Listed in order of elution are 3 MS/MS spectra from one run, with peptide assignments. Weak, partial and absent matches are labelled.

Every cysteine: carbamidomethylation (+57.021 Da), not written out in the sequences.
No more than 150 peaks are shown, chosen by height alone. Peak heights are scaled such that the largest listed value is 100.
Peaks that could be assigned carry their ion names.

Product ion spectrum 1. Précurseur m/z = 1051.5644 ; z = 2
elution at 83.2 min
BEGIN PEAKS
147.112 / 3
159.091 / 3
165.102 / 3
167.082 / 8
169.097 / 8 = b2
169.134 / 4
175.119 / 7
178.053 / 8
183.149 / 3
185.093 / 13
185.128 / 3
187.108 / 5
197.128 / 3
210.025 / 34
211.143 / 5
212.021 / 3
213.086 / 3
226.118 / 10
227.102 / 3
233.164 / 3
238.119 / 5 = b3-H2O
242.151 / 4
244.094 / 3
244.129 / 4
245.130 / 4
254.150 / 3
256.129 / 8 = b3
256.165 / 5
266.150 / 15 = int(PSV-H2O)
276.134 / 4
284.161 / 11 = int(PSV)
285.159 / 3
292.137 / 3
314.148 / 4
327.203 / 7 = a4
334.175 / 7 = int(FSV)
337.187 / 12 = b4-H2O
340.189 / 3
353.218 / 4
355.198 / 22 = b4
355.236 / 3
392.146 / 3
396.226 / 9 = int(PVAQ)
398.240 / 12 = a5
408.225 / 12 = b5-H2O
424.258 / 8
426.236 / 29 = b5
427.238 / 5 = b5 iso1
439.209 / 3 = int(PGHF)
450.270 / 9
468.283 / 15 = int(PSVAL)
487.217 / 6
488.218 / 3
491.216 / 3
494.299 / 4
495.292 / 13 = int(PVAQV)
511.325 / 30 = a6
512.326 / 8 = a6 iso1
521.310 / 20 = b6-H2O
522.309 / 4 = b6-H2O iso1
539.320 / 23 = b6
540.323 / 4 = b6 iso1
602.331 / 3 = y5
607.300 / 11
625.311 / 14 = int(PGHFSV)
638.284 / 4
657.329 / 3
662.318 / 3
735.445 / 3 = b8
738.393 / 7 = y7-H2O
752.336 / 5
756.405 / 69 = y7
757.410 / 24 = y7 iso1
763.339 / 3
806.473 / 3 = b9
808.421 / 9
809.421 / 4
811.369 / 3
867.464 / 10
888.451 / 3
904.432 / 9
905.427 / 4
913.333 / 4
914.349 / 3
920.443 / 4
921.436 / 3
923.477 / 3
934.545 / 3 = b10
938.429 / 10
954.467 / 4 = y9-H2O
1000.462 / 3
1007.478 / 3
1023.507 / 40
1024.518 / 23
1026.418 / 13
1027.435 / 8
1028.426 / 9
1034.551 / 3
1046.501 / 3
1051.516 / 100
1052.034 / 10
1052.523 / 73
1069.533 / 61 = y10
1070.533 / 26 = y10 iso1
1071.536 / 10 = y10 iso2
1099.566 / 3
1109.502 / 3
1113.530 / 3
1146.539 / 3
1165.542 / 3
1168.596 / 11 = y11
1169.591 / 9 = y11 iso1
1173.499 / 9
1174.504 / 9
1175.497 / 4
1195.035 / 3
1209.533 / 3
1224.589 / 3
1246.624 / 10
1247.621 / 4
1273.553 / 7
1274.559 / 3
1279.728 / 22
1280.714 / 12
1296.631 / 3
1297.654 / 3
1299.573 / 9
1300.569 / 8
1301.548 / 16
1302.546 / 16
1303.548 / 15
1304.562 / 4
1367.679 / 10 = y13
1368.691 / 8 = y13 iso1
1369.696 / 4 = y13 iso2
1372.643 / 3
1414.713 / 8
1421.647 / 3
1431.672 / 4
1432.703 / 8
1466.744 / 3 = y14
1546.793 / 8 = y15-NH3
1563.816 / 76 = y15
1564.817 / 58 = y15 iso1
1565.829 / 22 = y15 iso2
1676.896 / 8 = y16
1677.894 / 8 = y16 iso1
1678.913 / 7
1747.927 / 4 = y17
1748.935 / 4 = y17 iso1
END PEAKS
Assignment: APSVALPVAQVPTDPGHFSVL (0.99)

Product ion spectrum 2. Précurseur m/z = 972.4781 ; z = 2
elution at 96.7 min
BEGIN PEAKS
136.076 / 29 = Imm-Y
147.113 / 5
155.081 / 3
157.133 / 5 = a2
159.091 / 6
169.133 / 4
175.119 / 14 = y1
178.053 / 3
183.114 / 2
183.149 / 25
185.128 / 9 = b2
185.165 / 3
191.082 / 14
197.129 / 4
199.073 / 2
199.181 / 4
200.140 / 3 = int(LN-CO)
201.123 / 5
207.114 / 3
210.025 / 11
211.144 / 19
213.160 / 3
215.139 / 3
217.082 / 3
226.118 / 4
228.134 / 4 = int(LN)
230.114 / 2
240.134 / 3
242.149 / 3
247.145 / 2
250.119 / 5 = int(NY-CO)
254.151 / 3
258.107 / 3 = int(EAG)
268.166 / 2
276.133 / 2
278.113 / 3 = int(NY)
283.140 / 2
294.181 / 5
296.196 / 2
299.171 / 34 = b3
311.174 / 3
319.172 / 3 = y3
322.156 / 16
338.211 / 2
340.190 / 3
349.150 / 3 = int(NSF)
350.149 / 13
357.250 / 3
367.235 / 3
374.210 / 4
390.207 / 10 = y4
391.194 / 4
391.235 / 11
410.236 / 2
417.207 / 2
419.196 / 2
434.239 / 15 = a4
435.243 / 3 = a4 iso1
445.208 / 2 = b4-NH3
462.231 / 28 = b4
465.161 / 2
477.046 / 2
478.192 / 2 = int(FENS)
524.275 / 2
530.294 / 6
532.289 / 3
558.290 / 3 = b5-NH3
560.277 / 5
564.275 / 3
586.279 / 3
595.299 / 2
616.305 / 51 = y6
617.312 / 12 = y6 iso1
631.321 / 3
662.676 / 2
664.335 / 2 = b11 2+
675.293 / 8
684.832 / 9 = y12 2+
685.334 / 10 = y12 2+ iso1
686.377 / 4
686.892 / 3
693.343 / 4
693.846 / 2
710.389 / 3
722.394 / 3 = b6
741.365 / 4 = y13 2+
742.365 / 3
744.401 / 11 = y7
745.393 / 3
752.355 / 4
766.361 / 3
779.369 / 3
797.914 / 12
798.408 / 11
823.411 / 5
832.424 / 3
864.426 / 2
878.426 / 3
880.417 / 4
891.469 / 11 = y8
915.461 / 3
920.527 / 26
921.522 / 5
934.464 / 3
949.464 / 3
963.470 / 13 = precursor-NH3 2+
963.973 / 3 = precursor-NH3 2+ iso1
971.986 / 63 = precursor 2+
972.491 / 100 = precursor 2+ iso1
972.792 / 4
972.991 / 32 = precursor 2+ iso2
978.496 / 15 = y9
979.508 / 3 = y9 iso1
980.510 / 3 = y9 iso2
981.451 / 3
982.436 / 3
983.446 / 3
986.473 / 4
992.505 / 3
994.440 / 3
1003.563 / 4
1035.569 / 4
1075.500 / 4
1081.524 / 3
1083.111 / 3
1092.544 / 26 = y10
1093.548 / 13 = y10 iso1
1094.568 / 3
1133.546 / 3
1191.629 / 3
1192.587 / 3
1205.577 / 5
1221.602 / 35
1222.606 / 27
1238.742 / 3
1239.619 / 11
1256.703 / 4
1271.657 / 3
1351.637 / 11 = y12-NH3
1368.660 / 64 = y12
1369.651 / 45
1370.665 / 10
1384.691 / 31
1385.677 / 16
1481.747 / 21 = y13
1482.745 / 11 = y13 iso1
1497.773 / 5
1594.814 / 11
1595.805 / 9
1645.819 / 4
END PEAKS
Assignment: ALNYIFENSFKPEAGSR isolated at M+1 (0.85); none of these (0.15)

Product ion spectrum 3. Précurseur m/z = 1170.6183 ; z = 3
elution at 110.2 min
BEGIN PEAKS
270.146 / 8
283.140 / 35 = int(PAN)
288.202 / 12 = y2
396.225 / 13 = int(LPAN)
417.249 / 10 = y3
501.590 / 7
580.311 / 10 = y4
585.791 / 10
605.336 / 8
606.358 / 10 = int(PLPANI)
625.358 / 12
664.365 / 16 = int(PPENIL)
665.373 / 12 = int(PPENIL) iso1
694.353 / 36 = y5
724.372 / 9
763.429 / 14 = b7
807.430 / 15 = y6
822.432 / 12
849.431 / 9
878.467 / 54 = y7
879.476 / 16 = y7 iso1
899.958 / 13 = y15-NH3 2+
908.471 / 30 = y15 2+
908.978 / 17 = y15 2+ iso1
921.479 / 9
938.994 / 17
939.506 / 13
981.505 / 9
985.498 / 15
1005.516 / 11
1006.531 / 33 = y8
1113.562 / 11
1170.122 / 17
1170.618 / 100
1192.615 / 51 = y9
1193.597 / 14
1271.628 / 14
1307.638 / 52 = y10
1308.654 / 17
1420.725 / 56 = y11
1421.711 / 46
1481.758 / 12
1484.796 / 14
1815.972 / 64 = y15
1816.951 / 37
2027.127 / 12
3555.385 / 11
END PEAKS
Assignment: VLPPENILSAYQGTPLPANILDWQALNYEIR isolated at M+1 (0.80); VLPPENILSAYQ(deam)GTPLPANILDWQALNYEIR (0.10); none of these (0.10)

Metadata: organism=Homo sapiens. Sample conditions: material: lung tissue; clinical group: adjacent non-malignant lung tissue; method: nanoLC-MS/MS, Q Exactive Plus, data-dependent, label-free. The experiment used HCD for fragmentation.